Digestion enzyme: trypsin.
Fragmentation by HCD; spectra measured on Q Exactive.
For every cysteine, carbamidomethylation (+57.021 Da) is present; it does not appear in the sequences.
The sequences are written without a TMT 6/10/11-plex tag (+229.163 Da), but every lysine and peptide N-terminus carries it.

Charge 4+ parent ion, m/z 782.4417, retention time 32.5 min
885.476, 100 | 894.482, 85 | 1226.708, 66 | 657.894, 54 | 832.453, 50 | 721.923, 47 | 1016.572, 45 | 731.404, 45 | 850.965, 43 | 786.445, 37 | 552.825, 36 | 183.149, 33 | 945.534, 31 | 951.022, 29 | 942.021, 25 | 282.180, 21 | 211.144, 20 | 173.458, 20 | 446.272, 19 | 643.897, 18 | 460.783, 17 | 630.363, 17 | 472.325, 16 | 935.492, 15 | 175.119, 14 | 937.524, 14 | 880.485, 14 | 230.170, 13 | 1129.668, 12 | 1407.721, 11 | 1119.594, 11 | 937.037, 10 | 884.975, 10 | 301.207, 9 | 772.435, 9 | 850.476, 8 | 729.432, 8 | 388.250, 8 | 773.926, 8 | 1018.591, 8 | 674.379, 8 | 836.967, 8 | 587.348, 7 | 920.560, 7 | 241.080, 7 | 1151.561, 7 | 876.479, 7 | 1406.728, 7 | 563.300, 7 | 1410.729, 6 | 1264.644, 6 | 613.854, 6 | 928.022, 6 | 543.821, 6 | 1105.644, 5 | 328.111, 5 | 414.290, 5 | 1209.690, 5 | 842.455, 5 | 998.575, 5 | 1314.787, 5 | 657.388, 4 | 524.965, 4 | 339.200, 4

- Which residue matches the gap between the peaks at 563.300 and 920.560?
  The step is 357.260; lysine (K) with a TMT 6/10/11-plex tag has residue mass 357.258 and matches it.

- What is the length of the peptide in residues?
  Its length is 25 residues.

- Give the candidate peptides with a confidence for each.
  #1 GFEKPSPIQEESIPIALTGSDILAR | firm

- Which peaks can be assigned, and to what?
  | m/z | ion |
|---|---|
| 175.119 | y1 |
| 183.149 | int(PI-CO) |
| 211.144 | int(PI) |
| 230.170 | tag ion |
| 282.180 | int(PIA) |
| 339.200 | int(PIQ) |
| 460.783 | b4²⁺ |
| 472.325 | y4 |
| 543.821 | b6-H2O²⁺ |
| 552.825 | b6²⁺ |
| 563.300 | b3 |
| 587.348 | y5 |
| 613.854 | y12²⁺ |
| 657.894 | b8²⁺ |
| 674.379 | y6 |
| 721.923 | b9²⁺ |
| 731.404 | y7 |
| 786.445 | b10²⁺ |
| 832.453 | y8 |
| 842.455 | b11-NH3²⁺ |
| 850.965 | b11²⁺ |
| 885.476 | b12-H2O²⁺ |
| 894.482 | b12²⁺ |
| 920.560 | b4 |
| 942.021 | b13-H2O²⁺ |
| 945.534 | y9 |
| 951.022 | b13²⁺ |
| 1016.572 | y10 |
| 1209.690 | y12-NH3 |
| 1226.708 | y12 |
| 1314.787 | b8 |

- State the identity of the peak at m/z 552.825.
  The peak at m/z 552.825 is assigned to b6²⁺, which represents the first 6 residues (GFEKPS), charge 2+.

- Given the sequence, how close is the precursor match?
  Theoretical m/z = 782.4417, thus error = 0.0 ppm.